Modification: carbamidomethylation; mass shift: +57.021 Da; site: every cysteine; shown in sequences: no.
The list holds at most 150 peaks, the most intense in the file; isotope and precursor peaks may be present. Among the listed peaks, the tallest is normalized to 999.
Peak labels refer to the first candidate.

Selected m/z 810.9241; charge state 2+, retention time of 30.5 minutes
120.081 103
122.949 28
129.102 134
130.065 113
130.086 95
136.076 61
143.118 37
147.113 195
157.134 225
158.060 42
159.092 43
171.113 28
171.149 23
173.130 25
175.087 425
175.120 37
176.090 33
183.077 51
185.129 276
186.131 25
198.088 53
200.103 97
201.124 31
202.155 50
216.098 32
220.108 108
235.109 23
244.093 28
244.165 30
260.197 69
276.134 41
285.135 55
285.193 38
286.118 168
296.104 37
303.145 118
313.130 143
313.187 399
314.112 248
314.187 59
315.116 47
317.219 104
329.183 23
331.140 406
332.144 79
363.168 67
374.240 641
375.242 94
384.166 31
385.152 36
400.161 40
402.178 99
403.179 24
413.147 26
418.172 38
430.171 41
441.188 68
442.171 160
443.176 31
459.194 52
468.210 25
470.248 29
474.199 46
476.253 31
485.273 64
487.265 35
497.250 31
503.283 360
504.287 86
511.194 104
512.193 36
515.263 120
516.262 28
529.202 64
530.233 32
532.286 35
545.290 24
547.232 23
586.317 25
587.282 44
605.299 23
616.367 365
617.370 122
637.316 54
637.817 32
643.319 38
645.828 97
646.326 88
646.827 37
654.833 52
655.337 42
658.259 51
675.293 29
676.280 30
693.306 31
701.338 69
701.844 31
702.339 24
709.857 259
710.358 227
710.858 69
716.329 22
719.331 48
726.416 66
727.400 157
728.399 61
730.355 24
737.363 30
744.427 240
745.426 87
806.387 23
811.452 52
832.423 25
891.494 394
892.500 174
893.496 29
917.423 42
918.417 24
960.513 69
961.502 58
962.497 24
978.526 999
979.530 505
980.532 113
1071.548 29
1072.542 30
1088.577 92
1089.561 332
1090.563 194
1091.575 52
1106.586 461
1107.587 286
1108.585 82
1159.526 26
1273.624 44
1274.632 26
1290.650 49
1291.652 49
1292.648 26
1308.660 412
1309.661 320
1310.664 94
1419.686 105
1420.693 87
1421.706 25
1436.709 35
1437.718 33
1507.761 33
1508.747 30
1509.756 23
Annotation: 147.113 y1+ +K, 260.197 y2+ +L, 317.219 y3+ +G, 374.240 y4+ +G, 503.283 y5+ +E, 616.367 y6+ +L, 744.427 y7+ +Q, 891.494 y8+ +F, 978.526 y9+ +S, 1106.586 y10+ +Q, 1308.660 y11+ +W(+15.99), 654.833 y11++, 1436.709 y12+ +Q, 1507.761 y13+ +A, 185.129 b2+ +IA, 313.187 b3+ +Q, 515.263 b4+ +W(+15.99), 643.319 b5+ +Q, 730.355 b6+ +S, 129.102 y1-H2O+, 130.086 y1-NH3+, 485.273 y5-H2O+, 726.416 y7-H2O+, 727.400 y7-NH3+, 960.513 y9-H2O+, 961.502 y9-NH3+, 1088.577 y10-H2O+, 1089.561 y10-NH3+, 1290.650 y11-H2O+, 645.828 y11-H2O++, 1419.686 y12-NH3+, 709.857 y12-H2O++, 497.250 b4-H2O+, 157.134 a2+, 285.193 a3+, 487.265 a4+, 143.118 internal-GL-CO, 171.113 internal-GL, 198.088 internal-QS-H2O, 200.103 internal-AQ, 216.098 internal-QS, 235.109 internal-SF, 244.093 internal-EGG, 276.134 internal-FQ, 303.145 internal-QW(+15.99)-CO, 331.140 internal-QW(+15.99), 363.168 internal-QSF, 400.161 internal-W(+15.99)QS-H2O, 402.178 internal-AQW(+15.99), 418.172 internal-W(+15.99)QS, 476.253 internal-SFQL, 530.233 internal-AQW(+15.99)Q, 120.081 immonium F, 159.092 immonium W, 186.131 b2+ 13C, 314.187 b3+ 13C, 332.144 internal-QW(+15.99) 13C, 375.242 y4+ 13C, 403.179 internal-AQW(+15.99) 13C, 504.287 y5+ 13C, 516.262 b4+ 13C, 617.370 y6+ 13C, 646.326 y11-H2O++ 13C, 646.827 y11-H2O++ 13C2, 655.337 y11++ 13C, 710.358 y12-H2O++ 13C, 710.858 y12-H2O++ 13C2, 728.399 y7-NH3+ 13C, 745.426 y7+ 13C, 892.500 y8+ 13C, 893.496 y8+ 13C2, 962.497 y9-NH3+ 13C, 979.530 y9+ 13C, 980.532 y9+ 13C2, 1090.563 y10-NH3+ 13C, 1091.575 y10-NH3+ 13C2, 1107.587 y10+ 13C, 1108.585 y10+ 13C2, 1291.652 y11-H2O+ 13C, 1292.648 y11-H2O+ 13C2, 1309.661 y11+ 13C, 1310.664 y11+ 13C2, 1420.693 y12-NH3+ 13C, 1421.706 y12-NH3+ 13C2, 1437.718 y12+ 13C
Candidate sequences: {"IAQW(+15.99)QSFQLEGGLK": "fairly high"}
Mods: oxidation on W4
Chemical formula: C74H113N19O22
Mass error: +1.8 ppm
Explained intensity: 77%
Backbone bonds with an ion: 13 of 13
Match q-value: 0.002
Protein match: Alpha-2-macroglobulin (A2M, P01023)
Position in protein: 175-188
Protein's organism: Homo sapiens
Measured neutral mass: 1619.834 Da

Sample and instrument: Taxon: Homo sapiens. Conditions of this sample: material: cord blood serum; clinical group: HLA-conferred type 1 diabetes risk; time: birth. The protease here was trypsin. MS instrument: Q Exactive HF | fragmentation: HCD.